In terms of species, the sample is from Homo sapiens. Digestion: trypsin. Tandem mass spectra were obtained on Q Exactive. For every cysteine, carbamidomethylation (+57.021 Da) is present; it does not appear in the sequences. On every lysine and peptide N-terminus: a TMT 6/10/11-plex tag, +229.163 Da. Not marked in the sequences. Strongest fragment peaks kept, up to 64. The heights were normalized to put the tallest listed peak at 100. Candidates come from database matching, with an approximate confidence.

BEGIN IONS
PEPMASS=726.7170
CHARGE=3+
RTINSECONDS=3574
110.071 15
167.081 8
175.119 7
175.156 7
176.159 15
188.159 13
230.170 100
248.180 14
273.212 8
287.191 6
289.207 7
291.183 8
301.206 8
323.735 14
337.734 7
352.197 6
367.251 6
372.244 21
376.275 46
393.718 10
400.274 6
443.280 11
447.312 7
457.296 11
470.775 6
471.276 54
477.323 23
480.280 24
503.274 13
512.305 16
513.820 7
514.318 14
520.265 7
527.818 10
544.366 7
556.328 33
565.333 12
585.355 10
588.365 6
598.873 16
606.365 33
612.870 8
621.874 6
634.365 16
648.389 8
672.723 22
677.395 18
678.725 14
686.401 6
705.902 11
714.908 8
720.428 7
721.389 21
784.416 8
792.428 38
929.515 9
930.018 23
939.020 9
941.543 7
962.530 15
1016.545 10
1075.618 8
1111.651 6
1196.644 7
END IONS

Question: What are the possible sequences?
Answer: SKS[Phospho]M[Oxidation]DLGIADETK
Match confidence: 0.85
Not ruled out: S[Phospho]KSM[Oxidation]DLGIADETK (confidence 0.10)
The fragments leave the site open.

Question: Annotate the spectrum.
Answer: 230.170: intact tag | 376.275: y1 | 792.428: y5 | 606.365: y3 | 477.323: y2 | 721.389: y4 | 372.244: b3-H3PO4^2 | 962.530: y7 | 503.274: b5-H3PO4^2 | 1075.618: y8 | 337.734: b2^2 | 289.207: a1 | 352.197: y4-H2O^2

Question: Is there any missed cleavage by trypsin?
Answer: After K2; 1 in total.